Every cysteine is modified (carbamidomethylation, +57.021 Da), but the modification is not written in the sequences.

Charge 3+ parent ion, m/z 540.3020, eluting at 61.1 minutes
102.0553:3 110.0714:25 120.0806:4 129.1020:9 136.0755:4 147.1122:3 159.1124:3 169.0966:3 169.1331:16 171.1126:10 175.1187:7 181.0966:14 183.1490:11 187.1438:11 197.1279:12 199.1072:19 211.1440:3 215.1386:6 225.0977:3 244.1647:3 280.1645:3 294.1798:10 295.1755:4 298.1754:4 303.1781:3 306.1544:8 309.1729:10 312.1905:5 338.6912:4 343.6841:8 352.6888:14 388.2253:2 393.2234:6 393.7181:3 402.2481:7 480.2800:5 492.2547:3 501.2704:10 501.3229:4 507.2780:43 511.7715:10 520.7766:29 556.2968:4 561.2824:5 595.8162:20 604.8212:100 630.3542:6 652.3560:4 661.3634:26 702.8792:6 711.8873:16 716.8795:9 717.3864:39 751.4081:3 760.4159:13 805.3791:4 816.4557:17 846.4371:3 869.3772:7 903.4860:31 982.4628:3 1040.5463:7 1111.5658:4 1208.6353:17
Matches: {"VPTIPAHSVSEVVQR": 0.99}
Modified residues: none
Molecular formula: C71H119N21O22
Monoisotopic mass: 1617.8839 Da
Mass error: +0.2 ppm
Intensity explained: 83%
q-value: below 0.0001
Precursor neutral mass: 1617.884 Da
Peak annotations:
102.0553 3 Imm-E
110.0714 25 Imm-H
120.0806 4 ?
129.1020 9 ?
136.0755 4 ?
147.1122 3 ?
159.1124 3 ?
169.0966 3 PA internal
169.1331 16 a2
171.1126 10 PT-CO internal
175.1187 7 y1
181.0966 14 PT-H2O internal
183.1490 11 IP-CO internal
187.1438 11 TI-CO internal
197.1279 12 b2
199.1072 19 PT internal
211.1440 3 IP internal
215.1386 6 TI internal
225.0977 3 HS internal
244.1647 3 ?
280.1645 3 b3-H2O
294.1798 10 PTI-H2O internal
295.1755 4 ?
298.1754 4 b3
303.1781 3 y2
306.1544 8 PAH internal
309.1729 10 ?
312.1905 5 PTI internal
338.6912 4 ?
343.6841 8 ?
352.6888 14 ?
388.2253 2 ?
393.2234 6 ?
393.7181 3 ?
402.2481 7 y3
480.2800 5 PTIPA internal
492.2547 3 PAHSV internal
501.2704 10 ?
501.3229 4 ?
507.2780 43 y14^3
511.7715 10 y9-H2O^2
520.7766 29 y9^2
556.2968 4 y10^2
561.2824 5 ?
595.8162 20 y11-H2O^2
604.8212 100 y11^2
630.3542 6 y5
652.3560 4 y12-H2O^2
661.3634 26 y12^2
702.8792 6 y13-H2O^2
711.8873 16 y13^2
716.8795 9 ?
717.3864 39 y6
751.4081 3 y14-H2O^2
760.4159 13 y14^2
805.3791 4 ?
816.4557 17 y7
846.4371 3 ?
869.3772 7 ?
903.4860 31 y8
982.4628 3 ?
1040.5463 7 y9
1111.5658 4 ?
1208.6353 17 y11

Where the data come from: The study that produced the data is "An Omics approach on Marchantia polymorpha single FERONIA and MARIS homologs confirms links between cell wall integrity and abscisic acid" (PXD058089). This one is from Marchantia polymorpha. Sample conditions: run type: fraction series; material: thallus with rhizoids; pooled conditions: Tak-1, Tak-2, Mpfer-1, Mpmri-1; extract: strong cation exchange fractionation; fraction: SCX fraction 8. Digestion of the proteins employed trypsin. Recorded with HCD fragmentation (instrument: Q Exactive Plus).